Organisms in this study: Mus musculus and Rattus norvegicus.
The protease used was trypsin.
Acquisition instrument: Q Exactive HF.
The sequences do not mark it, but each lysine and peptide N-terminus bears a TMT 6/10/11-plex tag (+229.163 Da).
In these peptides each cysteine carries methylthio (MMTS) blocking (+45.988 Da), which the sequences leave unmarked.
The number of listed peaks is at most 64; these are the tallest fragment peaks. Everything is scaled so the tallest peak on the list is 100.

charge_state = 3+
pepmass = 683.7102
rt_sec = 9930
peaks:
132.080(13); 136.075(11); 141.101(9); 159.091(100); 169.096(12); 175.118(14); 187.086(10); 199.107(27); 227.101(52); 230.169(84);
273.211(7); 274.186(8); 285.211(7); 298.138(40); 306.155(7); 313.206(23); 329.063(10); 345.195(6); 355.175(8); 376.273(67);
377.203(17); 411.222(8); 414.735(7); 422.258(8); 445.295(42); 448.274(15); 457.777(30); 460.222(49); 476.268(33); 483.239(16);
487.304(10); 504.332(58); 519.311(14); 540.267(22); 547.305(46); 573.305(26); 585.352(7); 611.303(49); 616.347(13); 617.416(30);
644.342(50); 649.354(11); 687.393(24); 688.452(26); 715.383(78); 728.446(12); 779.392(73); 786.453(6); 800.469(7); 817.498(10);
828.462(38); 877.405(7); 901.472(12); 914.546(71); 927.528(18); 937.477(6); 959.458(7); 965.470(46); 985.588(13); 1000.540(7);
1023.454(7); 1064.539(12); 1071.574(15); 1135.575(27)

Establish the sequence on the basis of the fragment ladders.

Neutral precursor mass: 2048.109 Da, from m/z 683.7102 at charge 3+.

We read the y series from the C-terminus, starting from water plus a proton (19.018):
y1 376.273: +357.255 = K(+229.16)
y2 504.332: +128.059 = Q
y3 617.416: +113.084 = L/I
y4 688.452: +71.036 = A
y5 817.498: +129.046 = E
y6 914.546: +97.048 = P
y7 985.588: +71.042 = A
Last y -> MH+ (whole peptide): 1063.53 = a gap of unknown composition

Starting from a proton (1.007), the b series reads from the N-terminus:
b1 377.203: +376.196 = M(+15.99) with the terminal +229.16
b2 540.267: +163.064 = Y
b3 611.303: +71.036 = A
b5 779.392: +168.089 = a gap consistent with A + P
b6 965.470: +186.078 = W
b7 1064.539: +99.069 = V
b8 1135.575: +71.036 = A

Result: M[+15.9949]YA[168.089]WVAPEALQK, incomplete where a mass is shown. Leu and Ile weigh the same, so both are written L.

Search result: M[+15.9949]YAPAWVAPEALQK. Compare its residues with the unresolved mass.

168.089 = PA (calculated 168.090)
Its calculated mass is 2048.117 Da, and the precursor gives 2048.109.

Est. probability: 0.99
Peak identities: imm W (159.091) | intact tag (230.169) | b5 (779.392) | y6 (914.546) | y1 (376.273) | y2 (504.332) | int PE (227.101) | b3 (611.303) | b3-CH4SO (547.305) | b6 (965.470) | int APE (298.138) | b2-CH4SO (476.268) | y3 (617.416) | y6 2+ (457.777) | b8 (1135.575) | int PE-CO (199.107) | y4 (688.452) | b2 (540.267) | b1 (377.203) | b8-CH4SO (1071.574) | y7 (985.588) | int AP (169.096) | b7 (1064.539) | b6-CH4SO (901.472) | imm Y (136.075) | y5 (817.498) | y2-NH3 (487.304) | int AP-CO (141.101) | int PAW (355.175) | int PEAL (411.222) | y5-NH3 (800.469) | b7-CH4SO (1000.540) | a6 (937.477)